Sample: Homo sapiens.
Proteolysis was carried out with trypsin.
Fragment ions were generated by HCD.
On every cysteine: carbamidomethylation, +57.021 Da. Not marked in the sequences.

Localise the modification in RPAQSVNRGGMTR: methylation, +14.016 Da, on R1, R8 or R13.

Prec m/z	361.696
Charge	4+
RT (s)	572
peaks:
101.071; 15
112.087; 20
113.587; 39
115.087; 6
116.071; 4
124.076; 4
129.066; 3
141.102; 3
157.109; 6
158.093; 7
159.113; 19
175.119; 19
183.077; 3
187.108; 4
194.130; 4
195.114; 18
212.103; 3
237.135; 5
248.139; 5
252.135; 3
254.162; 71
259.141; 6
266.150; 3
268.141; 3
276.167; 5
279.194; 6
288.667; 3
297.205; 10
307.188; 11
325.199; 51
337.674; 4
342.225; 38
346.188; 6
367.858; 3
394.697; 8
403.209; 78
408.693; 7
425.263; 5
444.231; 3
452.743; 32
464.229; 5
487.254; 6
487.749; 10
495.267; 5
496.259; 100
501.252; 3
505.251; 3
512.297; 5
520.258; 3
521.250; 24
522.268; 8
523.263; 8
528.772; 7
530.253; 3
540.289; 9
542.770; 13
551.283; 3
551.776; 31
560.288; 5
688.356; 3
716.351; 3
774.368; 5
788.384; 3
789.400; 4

Ion(s) y1 at 175.119, y4 at 464.229 and y5 at 521.250: match for R8, no match for R13. Putting the modification on R8 matches b2 at 254.162, y7²⁺ at 403.209 and y9²⁺ at 496.259; putting it on R1 does not. With the modification at R8, the peptide reads RPAQSVNR[Methyl]GGMTR.

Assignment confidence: secure
Peak labels: y1 (175.119), y2 (276.167), y4 (464.229), y5 (521.250), y6²⁺ (346.188), y7²⁺ (403.209), y8²⁺ (452.743), y9²⁺ (496.259), y10²⁺ (560.288), b2 (254.162), b3 (325.199), b5 (540.289), y1-H2O (157.109), y1-NH3 (158.093), y2-NH3 (259.141), y6-NH3²⁺ (337.674), y7-NH3 (788.384), y7-NH3²⁺ (394.697), y8-NH3²⁺ (444.231), y9-H2O²⁺ (487.254), y9-NH3²⁺ (487.749), y10-H2O²⁺ (551.283), y10-NH3²⁺ (551.776), b2-NH3 (237.135), b3-H2O (307.188), b5-NH3 (523.263), a3 (297.205), a5 (512.297), int. SV-CO (159.113), int. SV (187.108), Imm-Q (101.071), Imm-R-NH3 (112.087)